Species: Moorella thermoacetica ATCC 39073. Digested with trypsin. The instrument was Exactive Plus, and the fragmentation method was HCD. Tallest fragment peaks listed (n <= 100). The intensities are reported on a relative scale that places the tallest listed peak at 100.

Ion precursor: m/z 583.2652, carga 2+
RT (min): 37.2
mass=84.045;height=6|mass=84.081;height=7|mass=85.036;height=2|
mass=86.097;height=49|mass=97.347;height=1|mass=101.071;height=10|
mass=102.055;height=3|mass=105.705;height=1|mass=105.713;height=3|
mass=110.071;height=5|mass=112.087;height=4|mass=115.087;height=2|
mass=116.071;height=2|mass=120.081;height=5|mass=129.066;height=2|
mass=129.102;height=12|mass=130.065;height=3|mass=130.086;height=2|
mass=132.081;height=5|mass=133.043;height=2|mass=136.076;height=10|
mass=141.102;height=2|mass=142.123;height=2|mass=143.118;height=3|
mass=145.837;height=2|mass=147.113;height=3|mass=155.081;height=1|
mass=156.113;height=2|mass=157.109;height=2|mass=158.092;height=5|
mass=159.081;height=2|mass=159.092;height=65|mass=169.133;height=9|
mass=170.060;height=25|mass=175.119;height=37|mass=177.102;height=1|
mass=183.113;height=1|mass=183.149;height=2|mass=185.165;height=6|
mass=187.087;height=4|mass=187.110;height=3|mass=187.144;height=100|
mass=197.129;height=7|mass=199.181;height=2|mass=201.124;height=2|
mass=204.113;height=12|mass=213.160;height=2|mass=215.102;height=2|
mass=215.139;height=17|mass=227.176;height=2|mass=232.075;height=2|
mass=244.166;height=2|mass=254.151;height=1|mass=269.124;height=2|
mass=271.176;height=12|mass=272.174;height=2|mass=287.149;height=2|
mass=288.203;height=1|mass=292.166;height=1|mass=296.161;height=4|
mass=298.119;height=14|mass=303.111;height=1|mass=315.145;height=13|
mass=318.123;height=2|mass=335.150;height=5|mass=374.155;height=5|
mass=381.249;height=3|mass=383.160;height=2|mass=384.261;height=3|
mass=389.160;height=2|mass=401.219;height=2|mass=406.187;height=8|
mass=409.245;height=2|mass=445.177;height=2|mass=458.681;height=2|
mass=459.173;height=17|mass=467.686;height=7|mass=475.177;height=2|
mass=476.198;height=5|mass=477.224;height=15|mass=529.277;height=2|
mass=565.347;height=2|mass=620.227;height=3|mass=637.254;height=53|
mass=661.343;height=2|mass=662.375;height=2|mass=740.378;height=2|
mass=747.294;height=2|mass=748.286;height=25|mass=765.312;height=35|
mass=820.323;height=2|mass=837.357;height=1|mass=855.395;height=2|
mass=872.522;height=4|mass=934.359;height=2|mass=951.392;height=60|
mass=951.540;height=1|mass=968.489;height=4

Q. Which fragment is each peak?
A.
- 175.119: y1
- 335.150: y2
- 406.187: y3
- 477.224: y4
- 637.254: y5
- 765.312: y6
- 383.160: y6 2+
- 951.392: y7
- 476.198: y7 2+
- 215.139: b2
- 401.219: b3
- 529.277: b4
- 157.109: y1-H2O
- 158.092: y1-NH3
- 318.123: y2-NH3
- 389.160: y3-NH3
- 620.227: y5-NH3
- 748.286: y6-NH3
- 934.359: y7-NH3
- 467.686: y7-NH3 2+
- 197.129: b2-H2O
- 187.144: a2
- 232.075: int(C(cam)A)
- 287.149: int(WQ-CO)
- 303.111: int(C(cam)AA)
- 315.145: int(WQ)
- 475.177: int(WQC(cam))
- 84.045: imm(Q-NH3)
- 86.097: imm(L/I)
- 101.071: imm(Q)
- 112.087: imm(R-NH3)
- 133.043: imm(C(cam))
- 159.092: imm(W)

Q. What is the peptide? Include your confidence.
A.
* TIWQC(cam)AAC(cam)R	0.99

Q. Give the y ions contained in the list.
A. y1, y2, y3, y4, y5, y6 and y7.

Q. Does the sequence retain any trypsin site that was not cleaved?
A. No.

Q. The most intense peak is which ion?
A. The peak at m/z 187.144 belongs to a2, i.e. the first 2 residues (TI), charge 1+, minus CO.

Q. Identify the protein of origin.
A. Heterodisulfide reductase, C subunit (Moth_1196, Q2RJ79), residues 67 to 75 (shared; other genes: 1).